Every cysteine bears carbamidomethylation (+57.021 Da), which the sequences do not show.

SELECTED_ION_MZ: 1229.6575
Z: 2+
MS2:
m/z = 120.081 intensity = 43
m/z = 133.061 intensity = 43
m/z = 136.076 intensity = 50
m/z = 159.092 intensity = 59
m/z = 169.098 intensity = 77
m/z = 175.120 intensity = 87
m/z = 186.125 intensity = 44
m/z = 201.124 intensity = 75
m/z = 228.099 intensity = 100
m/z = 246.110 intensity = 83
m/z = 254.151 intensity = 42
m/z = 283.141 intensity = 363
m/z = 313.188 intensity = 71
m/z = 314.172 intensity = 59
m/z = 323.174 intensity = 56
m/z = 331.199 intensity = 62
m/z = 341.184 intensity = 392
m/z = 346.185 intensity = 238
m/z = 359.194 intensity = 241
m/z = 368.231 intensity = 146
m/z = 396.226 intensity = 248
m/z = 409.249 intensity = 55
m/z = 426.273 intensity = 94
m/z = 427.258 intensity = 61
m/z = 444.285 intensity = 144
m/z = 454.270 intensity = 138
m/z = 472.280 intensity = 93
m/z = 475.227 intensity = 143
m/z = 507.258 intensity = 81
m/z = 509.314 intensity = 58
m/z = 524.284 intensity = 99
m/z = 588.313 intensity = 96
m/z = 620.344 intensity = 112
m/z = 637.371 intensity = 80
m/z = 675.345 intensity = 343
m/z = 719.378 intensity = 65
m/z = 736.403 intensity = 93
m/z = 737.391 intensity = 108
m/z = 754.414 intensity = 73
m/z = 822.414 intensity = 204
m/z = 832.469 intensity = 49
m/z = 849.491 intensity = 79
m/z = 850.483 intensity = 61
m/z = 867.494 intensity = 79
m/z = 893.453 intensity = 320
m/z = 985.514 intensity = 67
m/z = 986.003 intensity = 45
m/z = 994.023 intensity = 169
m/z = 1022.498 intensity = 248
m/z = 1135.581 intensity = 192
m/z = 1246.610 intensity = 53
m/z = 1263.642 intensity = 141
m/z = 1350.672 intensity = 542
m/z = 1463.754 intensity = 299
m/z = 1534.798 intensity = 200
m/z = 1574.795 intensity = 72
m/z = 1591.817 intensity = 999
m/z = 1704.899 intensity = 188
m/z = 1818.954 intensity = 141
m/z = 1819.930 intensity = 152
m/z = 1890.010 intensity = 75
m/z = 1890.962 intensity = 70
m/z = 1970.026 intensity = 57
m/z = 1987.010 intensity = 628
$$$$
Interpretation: LSGTLPANIGALSQLEAFSLEGNR
Probability: 99%
Molecular formula: C107H176N30O36; Calculated mass: 2457.2864 Da; Precursor mass error: +5.7 ppm; Matched intensity: 77%; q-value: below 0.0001; Taxon: Arabidopsis thaliana; Precursor neutral mass: 2457.300 Da
Annotation:
y1 175.12
y3 346.19
y4 475.23
y5 588.31
y6 675.35
y7 822.41
y8 893.45
y9 1022.50
y10 1135.58
y11 1263.64
y12 1350.67
y13 1463.75
y14 1534.80
y15 1591.82
y16 1704.90
y17 1818.95
y19^2+ 994.02
b2 201.12
b4 359.19
b5 472.28
b8 754.41
b9 867.49
y11-NH3 1246.61
y15-NH3 1574.80
y19-NH3^2+ 985.51
b4-H2O 341.18
b5-H2O 454.27
b8-H2O 736.40
b8-NH3 737.39
b9-H2O 849.49
a4 331.20
a5 444.29
int PA 169.10
int SGT-H2O 228.10
int SGT 246.11
int PAN 283.14
int LEA 314.17
int LPAN 396.23
int PANIGA 524.28
imm F 120.08

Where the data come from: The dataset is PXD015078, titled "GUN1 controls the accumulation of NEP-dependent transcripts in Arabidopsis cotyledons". Source species: Arabidopsis thaliana. Recorded for this sample: strain: Col-0; genotype: wild type; material: seedlings (cotyledons); treatment: none (no lincomycin); time: 6 days after sowing; extract: soluble protein fraction. The enzyme used for digestion was trypsin. The measurements were made on Q Exactive.